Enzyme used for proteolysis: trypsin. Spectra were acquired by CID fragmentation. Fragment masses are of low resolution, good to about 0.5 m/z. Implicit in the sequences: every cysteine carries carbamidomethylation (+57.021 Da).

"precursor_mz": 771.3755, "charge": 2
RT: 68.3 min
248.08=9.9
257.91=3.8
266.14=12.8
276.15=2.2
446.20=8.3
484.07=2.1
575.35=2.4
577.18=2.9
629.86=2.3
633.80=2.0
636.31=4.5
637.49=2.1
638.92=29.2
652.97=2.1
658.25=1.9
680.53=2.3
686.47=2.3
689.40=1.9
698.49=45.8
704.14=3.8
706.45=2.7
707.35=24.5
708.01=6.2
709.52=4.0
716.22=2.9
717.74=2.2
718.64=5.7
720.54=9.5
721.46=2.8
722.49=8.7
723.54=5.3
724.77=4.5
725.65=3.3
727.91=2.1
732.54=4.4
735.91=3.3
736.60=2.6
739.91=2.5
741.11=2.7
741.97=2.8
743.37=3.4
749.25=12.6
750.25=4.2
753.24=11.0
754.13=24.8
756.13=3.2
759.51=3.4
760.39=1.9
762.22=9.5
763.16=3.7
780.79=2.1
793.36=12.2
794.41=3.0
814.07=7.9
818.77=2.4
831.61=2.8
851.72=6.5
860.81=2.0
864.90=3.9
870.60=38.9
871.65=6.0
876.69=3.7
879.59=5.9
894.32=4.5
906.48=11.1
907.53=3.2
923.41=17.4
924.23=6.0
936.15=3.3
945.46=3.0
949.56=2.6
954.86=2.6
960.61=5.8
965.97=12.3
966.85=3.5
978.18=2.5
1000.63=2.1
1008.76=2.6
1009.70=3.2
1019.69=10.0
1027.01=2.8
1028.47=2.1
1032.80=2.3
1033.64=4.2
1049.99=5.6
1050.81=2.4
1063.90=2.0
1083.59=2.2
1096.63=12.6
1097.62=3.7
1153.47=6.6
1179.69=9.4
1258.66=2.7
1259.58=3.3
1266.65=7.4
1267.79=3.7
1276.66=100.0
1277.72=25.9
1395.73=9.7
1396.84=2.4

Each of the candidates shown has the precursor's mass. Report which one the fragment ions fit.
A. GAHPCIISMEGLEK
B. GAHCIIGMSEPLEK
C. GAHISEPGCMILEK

Candidate A: GAHPCIISMEGLEK. b and y ions matched: 22 for A, 13 for B and 13 for C.

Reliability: 99%
Fragment assignments:
m/z 248.08: b3-H2O
m/z 266.14: b3
m/z 276.15: y2
m/z 446.20: y4
m/z 575.35: y5
m/z 636.31: b6
m/z 637.49: b6 13C
m/z 638.92: y11^2
m/z 689.40: y6-NH3
m/z 698.49: b13^2 or y12-H2O^2
m/z 706.45: y6
m/z 707.35: y12^2
m/z 749.25: b7
m/z 750.25: b7 13C
m/z 762.22: prec-H2O^2
m/z 793.36: y7
m/z 794.41: y7 13C
m/z 906.48: y8
m/z 907.53: y8 13C
m/z 949.56: b9-H2O
m/z 1019.69: y9
m/z 1096.63: b10
m/z 1097.62: b10 13C
m/z 1153.47: b11
m/z 1179.69: y10
m/z 1258.66: y11-H2O
m/z 1259.58: y11-NH3
m/z 1266.65: b12
m/z 1267.79: b12 13C
m/z 1276.66: y11
m/z 1277.72: y11 13C
m/z 1395.73: b13